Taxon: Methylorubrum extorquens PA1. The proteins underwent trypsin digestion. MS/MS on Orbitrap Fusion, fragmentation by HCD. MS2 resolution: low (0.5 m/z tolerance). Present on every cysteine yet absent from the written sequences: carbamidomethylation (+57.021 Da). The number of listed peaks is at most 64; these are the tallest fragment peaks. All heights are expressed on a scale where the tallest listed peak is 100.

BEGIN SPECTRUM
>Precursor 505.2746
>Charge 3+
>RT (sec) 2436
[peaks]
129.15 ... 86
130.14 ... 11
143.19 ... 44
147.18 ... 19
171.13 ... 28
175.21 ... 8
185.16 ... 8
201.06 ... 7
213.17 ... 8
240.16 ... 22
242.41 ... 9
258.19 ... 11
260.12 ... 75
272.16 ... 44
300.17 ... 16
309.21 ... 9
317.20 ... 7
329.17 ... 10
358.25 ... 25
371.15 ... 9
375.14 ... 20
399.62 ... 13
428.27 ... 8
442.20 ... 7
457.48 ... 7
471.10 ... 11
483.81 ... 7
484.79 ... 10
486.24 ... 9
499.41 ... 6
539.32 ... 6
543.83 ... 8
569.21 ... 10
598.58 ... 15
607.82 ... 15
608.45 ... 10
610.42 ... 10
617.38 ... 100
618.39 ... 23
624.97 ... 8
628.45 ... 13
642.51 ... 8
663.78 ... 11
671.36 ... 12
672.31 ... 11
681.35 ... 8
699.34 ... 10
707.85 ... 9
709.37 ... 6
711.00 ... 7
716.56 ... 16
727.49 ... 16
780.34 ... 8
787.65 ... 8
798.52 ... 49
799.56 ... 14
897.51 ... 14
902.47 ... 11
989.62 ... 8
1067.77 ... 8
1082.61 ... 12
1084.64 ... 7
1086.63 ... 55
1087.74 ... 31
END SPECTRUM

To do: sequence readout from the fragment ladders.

The 3+ precursor ion, m/z 505.2746, has neutral mass 1512.802 Da.

y series, read from the C-terminus, beginning at water plus a proton (19.018):
y1 147.18: +128.16 = K/Q
y2 260.12: +112.94 = L/I
y3 375.14: +115.02 = D
y5 617.38: +242.24 = a gap, perhaps E + L/I, or K/Q + N
y6 716.56: +99.18 = V
y7 787.65: +71.09 = A
y8 902.47: +114.82 = D
y9 989.62: +87.15 = S
y10 1086.63: +97.01 = P
Intact peptide (MH+) less the final y ion: 427.18 = a stretch of undetermined residues

b-ion ladder, read starting at the N-terminus, from a single proton (1.007):
b2 171.13: +170.12 = a gap, perhaps A + V, or G + L/I
b3 300.17: +129.04 = E
b4 428.27: +128.10 = K/Q
b 727.49: +299.22 = a gap, perhaps L/I + W
b 798.52: +71.03 = A
b 897.51: +98.99 = V

That gives <170.12>E(K/Q)PSDAV<242.24>DL(K/Q); these steps do not settle the rest. Mass does not tell L from I, so L stands for either.

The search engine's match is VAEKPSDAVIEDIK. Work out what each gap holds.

VA weighs 170.106, for the gap of 170.12.
IE weighs 242.127, for the gap of 242.24.
Its calculated mass is 1512.804 Da, and the precursor gives 1512.802.

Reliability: 0.99
Peak annotations: 129.15 = y1-H2O | 143.19 = a2 | 147.18 = y1 | 171.13 = b2 | 260.12 = y2 | 272.16 = a3 | 300.17 = b3 | 309.21 = y5++ | 358.25 = y3-NH3 | 375.14 = y3 | 399.62 = b8++ or y11-H2O+++ | 428.27 = b4 | 486.24 = y4-H2O or y9-H2O++ | 499.41 = prec-H2O+++ | 543.83 = y10++ | 607.82 = y11++ | 617.38 = y5 | 618.39 = y5 iso1 | 707.85 = y13++ | 709.37 = b7-H2O | 716.56 = y6 | 727.49 = b7 | 780.34 = b8-H2O | 787.65 = y7 | 798.52 = b8 | 799.56 = b8 iso1 | 897.51 = b9 | 902.47 = y8 | 989.62 = y9 | 1086.63 = y10 | 1087.74 = y10 iso1